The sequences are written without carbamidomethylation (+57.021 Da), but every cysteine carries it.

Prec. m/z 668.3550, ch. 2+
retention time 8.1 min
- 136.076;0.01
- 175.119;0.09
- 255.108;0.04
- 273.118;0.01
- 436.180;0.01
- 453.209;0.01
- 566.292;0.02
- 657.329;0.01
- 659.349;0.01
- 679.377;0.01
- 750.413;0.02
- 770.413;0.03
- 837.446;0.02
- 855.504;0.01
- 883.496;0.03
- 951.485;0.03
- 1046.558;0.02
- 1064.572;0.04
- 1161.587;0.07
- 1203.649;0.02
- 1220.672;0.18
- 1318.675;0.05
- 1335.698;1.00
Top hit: DRLNSAIIYDR
Confidence: 0.99
Chemical formula: C57H94N18O19 | Backbone bonds with an ion: 10 of 10 | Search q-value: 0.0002 | Neutral mass: 1334.695 Da
Assigned peaks:
175.119 → y1 +R
453.209 → y3 +YD
566.292 → y4 +I
679.377 → y5 +I
750.413 → y6 +A
837.446 → y7 +S
951.485 → y8 +N
1064.572 → y9 +L
1220.672 → y10 +R
657.329 → b6
770.413 → b7 +I
883.496 → b8 +I
1046.558 → b9 +Y
1161.587 → b10 +D
273.118 → y2-NH3
436.180 → y3-NH3
1203.649 → y10-NH3
255.108 → b2-NH3
855.504 → a8
659.349 → prec-H2O^2+
1335.698 → prec
136.076 → Imm-Y

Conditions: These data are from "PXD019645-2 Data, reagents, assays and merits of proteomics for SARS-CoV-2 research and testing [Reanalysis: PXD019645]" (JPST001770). Proteolysis: trypsin. Acquired on Orbitrap Fusion Lumos.